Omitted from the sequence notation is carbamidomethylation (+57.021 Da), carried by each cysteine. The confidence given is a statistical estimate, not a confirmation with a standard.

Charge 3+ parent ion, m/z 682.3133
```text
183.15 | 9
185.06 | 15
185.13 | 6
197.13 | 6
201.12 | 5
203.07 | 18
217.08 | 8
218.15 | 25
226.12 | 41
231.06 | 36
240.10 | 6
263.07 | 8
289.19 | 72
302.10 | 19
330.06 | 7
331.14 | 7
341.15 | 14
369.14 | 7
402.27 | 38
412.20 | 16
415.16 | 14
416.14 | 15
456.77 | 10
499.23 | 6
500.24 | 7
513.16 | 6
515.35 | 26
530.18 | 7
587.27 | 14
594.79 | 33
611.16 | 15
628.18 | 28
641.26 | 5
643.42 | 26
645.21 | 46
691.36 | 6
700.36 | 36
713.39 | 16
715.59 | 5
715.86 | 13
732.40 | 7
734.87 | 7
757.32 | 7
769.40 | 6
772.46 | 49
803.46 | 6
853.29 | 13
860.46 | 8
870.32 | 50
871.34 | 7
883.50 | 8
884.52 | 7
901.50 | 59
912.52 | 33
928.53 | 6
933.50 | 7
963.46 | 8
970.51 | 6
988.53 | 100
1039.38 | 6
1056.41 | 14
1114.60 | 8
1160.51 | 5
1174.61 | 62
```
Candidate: DDANNDPQWSEEQLIAAK selected as M+1, probability 90%
Mods: none; Backbone bonds with an ion: 14 of 17; Precursor neutral mass: 2043.918 Da (M+1 peak)
Fragment ions:
218.15 → y2
289.19 → y3
402.27 → y4
515.35 → y5
643.42 → y6
772.46 → y7
901.50 → y8
988.53 → y9
1174.61 → y10
700.36 → y12++
231.06 → b2
302.10 → b3
416.14 → b4
530.18 → b5
645.21 → b6
870.32 → b8
1056.41 → b9
201.12 → y2-NH3
883.50 → y8-H2O
970.51 → y9-H2O
691.36 → y12-H2O++
513.16 → b5-NH3
628.18 → b6-NH3
853.29 → b8-NH3
1039.38 → b9-NH3
203.07 → a2
185.13 → int(IA)
217.08 → int(SE)
226.12 → int(PQ)
341.15 → int(DPQ)
412.20 → int(PQW)
415.16 → int(DANN)
499.23 → int(PQWS)
500.24 → int(EEQL)
757.32 → int(PQWSEE)

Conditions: Species: Homo sapiens. Conditions of this sample: material: cell lysate tryptic digest; method: 1D RP UHPLC-MS/MS, 600 min gradient. Digestion protease: trypsin. Fragmentation = HCD.